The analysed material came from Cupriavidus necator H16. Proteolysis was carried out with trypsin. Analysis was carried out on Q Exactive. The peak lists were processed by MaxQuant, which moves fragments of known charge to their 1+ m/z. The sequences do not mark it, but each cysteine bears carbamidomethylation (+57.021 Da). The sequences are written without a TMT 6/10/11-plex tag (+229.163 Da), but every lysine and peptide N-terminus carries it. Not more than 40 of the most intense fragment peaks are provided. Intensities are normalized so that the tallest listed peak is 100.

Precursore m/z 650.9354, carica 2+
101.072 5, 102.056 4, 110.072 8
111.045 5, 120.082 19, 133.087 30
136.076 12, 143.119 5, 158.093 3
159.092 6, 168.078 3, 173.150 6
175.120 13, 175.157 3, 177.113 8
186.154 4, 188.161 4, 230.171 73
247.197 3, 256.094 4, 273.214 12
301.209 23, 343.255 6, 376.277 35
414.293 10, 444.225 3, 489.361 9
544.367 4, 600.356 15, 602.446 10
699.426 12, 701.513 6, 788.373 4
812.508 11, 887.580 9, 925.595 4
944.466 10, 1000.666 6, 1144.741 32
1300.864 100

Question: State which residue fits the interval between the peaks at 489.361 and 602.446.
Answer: The difference is 113.085, which corresponds to leucine or isoleucine (L/I), residue mass 113.084.

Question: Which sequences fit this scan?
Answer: {"AIGEVLLK": 0.99}

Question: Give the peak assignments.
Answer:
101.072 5 n/a, 102.056 4 immonium E, 110.072 8 n/a
111.045 5 n/a, 120.082 19 n/a, 133.087 30 n/a
136.076 12 n/a, 143.119 5 n/a, 158.093 3 n/a
159.092 6 n/a, 168.078 3 n/a, 173.150 6 n/a
175.120 13 n/a, 175.157 3 n/a, 177.113 8 n/a
186.154 4 n/a, 188.161 4 n/a, 230.171 73 whole tag
247.197 3 n/a, 256.094 4 n/a, 273.214 12 a1
301.209 23 b1, 343.255 6 n/a, 376.277 35 y1
414.293 10 b2, 444.225 3 n/a, 489.361 9 y2
544.367 4 n/a, 600.356 15 b4, 602.446 10 y3
699.426 12 b5, 701.513 6 y4, 788.373 4 n/a
812.508 11 b6, 887.580 9 y6, 925.595 4 b7
944.466 10 n/a, 1000.666 6 y7, 1144.741 32 n/a
1300.864 100 precursor

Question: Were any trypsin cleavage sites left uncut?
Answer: None.

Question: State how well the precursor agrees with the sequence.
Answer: Taking 650.9339 as the calculated m/z, the error equals +2.4 ppm.

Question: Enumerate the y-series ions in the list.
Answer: y1, y2, y3, y4, y6 and y7.

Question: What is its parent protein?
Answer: ABC transporter permease (H16_A0937, Q0KD38), residues 69 to 76.